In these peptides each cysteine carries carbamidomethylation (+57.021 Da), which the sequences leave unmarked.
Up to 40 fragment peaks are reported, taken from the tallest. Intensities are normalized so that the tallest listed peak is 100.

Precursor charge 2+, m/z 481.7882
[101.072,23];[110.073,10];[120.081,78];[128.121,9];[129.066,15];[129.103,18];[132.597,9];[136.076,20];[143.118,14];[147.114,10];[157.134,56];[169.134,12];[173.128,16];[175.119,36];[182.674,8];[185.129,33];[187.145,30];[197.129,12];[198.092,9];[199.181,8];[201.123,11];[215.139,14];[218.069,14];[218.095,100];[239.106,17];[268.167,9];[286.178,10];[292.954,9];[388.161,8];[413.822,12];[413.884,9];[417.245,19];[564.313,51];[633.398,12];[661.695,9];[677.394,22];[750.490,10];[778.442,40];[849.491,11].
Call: LATLFLER - 99%
Elemental formula: C45H75N11O12 | Monoisotopic mass: 961.5597 Da | Precursor error: +2.3 ppm | Explained intensity: 52% | Protein: Ferroxidase HEPHL1 (Hephl1, Q3V1H3) | Measured neutral mass: 961.562 Da
Ion assignments: y1 = 175.119, y3 = 417.245, y4 = 564.313, y5 = 677.394, y6 = 778.442, y7 = 849.491, b2 = 185.129, b3 = 286.178, b3-H2O = 268.167, a2 = 157.134, internal TL-CO = 187.145, internal TL-H2O = 197.129, internal TL = 215.139, Imm-F = 120.081

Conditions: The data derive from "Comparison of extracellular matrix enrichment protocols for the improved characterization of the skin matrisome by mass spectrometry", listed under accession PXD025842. organism=Mus musculus. Experimental condition: material: back skin; extract: enzymatic decellularization (phospholipase A2). The enzyme used for digestion was trypsin. Acquired on Q Exactive HF.